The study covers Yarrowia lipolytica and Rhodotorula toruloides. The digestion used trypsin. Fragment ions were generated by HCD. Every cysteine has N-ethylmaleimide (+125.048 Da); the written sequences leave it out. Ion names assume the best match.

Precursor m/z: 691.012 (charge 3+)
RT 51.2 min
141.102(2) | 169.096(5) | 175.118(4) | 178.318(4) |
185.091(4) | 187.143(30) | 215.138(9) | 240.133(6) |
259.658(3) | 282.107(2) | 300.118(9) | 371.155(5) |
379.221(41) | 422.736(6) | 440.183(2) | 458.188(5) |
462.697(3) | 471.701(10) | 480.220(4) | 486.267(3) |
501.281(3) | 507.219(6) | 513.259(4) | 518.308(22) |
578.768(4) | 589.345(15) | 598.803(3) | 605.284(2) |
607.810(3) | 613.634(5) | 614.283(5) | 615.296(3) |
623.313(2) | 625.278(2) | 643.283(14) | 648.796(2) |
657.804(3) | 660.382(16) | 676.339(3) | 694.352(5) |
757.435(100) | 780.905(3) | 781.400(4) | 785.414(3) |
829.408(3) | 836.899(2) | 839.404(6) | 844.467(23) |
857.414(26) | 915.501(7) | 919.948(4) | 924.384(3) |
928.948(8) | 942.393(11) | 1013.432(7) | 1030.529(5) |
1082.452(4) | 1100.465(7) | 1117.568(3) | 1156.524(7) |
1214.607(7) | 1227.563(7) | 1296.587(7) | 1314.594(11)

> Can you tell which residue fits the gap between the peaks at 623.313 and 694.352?
Taking the difference yields 71.039, in agreement with alanine (A), residue mass 71.037.

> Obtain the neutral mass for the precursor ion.
M = (m/z − 1.00728) × 3 = 2070.014 Da.

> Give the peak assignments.
141.102 → internal PA-CO
169.096 → internal PA
175.118 → y1
185.091 → internal PS
187.143 → a2
215.138 → b2
240.133 → internal PAA
259.658 → y4++
282.107 → internal PSD-H2O
300.118 → internal PSD
371.155 → internal PSDA
379.221 → y7++
422.736 → y8++
458.188 → internal PSDAS
480.220 → internal PSHSA
501.281 → y4-NH3
518.308 → y4
578.768 → b11++
589.345 → y5
598.803 → y12-H2O++
605.284 → b12-H2O++
607.810 → y12++
614.283 → b12++
623.313 → b6
643.283 → internal PSHSAY
648.796 → b13-H2O++
657.804 → b13++
660.382 → y6
676.339 → b7-H2O
694.352 → b7
757.435 → y7
836.899 → y16++
839.404 → b8-H2O
844.467 → y8
857.414 → b8
915.501 → y9
919.948 → y18-H2O++
928.948 → y18++
1030.529 → y10
1117.568 → y11
1156.524 → b11
1214.607 → y12
1227.563 → b12
1296.587 → b13-H2O
1314.594 → b13

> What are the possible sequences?
TLPSHSAYPSDASPAAPFVR
Certainty: 0.99

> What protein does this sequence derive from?
BY PROTMAP: gi|472580548|gb|EMS18340.1| mitochondrial carrier protein [Rhodosporidium toruloides NP11] gi|647401884|emb|CDR48239.1| RHTO0S16e04258g1_1 [Rhodosporidium toruloides] (FGENESH: predicted gene_12.73, A0A0K3CMX3, Rhodotorula toruloides), residues 14 to 33 (other genes whose proteins hold it: 1).